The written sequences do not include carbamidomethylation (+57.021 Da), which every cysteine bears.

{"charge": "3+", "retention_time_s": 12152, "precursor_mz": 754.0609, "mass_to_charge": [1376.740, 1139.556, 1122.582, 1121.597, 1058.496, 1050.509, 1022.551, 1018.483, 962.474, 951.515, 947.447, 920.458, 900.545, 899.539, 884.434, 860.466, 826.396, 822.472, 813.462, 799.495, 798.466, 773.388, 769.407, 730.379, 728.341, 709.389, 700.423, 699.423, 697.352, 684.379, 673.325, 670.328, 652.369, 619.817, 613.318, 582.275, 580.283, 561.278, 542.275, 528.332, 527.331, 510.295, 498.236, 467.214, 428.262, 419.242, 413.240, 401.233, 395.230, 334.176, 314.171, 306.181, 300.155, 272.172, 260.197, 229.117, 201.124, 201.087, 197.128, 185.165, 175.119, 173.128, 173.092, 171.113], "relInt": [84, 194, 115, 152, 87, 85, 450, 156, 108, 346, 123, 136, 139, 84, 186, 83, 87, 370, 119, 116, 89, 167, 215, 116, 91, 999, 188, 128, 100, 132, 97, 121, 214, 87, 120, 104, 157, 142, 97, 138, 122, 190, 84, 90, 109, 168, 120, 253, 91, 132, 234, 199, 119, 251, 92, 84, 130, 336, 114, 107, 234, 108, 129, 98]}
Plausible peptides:
1. EALVEAGVDPSAVAEIGAASYLK, probability 0.98
Theoretical neutral mass: 2259.1634 Da | Neutral mass: 2259.161 Da
Fragment ions:
ion	m/z
internal AV	171.113
a2	173.092
b2	201.087
internal VE-CO	201.124
internal VE	229.117
y2	260.197
internal VEA	300.155
b3	314.171
b4-H2O	395.230
b4	413.240
y4	510.295
b6	613.318
y6	652.369
y7	709.389
b8	769.407
y8	822.472
b9	884.434
y9	951.515
y10	1022.551
b11-H2O	1050.509
b12	1139.556
y14	1376.740

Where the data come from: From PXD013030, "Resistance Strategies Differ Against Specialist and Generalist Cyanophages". Experimental condition: organism: Synechococcus; treatment: uninfected. Proteins were digested with trypsin. The measurements used Q Exactive as the mass spectrometer and HCD for fragmentation.